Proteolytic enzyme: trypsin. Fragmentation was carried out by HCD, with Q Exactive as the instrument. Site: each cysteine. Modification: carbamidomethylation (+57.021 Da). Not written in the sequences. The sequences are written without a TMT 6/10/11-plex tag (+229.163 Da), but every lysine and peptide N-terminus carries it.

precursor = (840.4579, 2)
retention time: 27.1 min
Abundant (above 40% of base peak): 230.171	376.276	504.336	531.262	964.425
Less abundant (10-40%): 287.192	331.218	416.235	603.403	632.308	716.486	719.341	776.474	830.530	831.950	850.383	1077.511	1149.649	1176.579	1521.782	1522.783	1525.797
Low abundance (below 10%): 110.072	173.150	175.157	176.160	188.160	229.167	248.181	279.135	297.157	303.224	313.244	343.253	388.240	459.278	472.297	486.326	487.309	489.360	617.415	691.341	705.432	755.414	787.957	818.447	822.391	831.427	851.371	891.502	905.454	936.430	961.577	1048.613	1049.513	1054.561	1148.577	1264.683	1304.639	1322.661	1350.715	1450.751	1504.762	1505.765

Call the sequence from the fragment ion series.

Precursor record: m/z 840.4579 | charge 2+ | neutral mass 1678.901 Da.

Reading from the C-terminal end, the y series starts at water plus a proton (19.018):
y1 376.276: +357.258 = K(+229.16)
y2 504.336: +128.060 = Q
y3 603.403: +99.067 = V
y4 716.486: +113.083 = L/I
y5 830.530: +114.044 = N
y6 961.577: +131.047 = M
y7 1048.613: +87.036 = S
y8 1149.649: +101.036 = T
y9 1264.683: +115.034 = D
Whole peptide (MH+) minus the last y ion: 415.23 = a gap that may be W, or A + D, or E + G, after taking off the terminal +229.16 (this step gives no order)

In the b series, reading runs from the N-terminus and begins at a proton (1.007):
b1 287.192: +286.185 = G with the terminal +229.16
b2 416.235: +129.043 = E
b3 531.262: +115.027 = D
b4 632.308: +101.046 = T
b5 719.341: +87.033 = S
b6 850.383: +131.042 = M
b7 964.425: +114.042 = N
b8 1077.511: +113.086 = L/I
b9 1176.579: +99.068 = V
b10 1304.639: +128.060 = Q
MH+ less water exceeds the last b ion by 357.26, corresponding to K(+229.16)

So the match is GEDTSMNLVQK, and its mass works out to 1678.897 Da. The masses do not tell L from I, so that choice is not read from the ladders.

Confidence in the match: secure
Peaks accounted for: 376.28 [y1], 504.34 [y2], 603.40 [y3], 716.49 [y4], 830.53 [y5], 961.58 [y6], 1048.61 [y7], 1149.65 [y8], 1264.68 [y9], 287.19 [b1], 416.24 [b2], 531.26 [b3], 632.31 [b4], 719.34 [b5], 850.38 [b6], 964.43 [b7], 1077.51 [b8], 1176.58 [b9], 1304.64 [b10], 486.33 [y2-H2O], 487.31 [y2-NH3], 388.24 [a2], 822.39 [a6], 936.43 [a7], 1049.51 [a8], 1148.58 [a9], 831.95 [p-NH3²⁺], 230.17 [cleaved tag]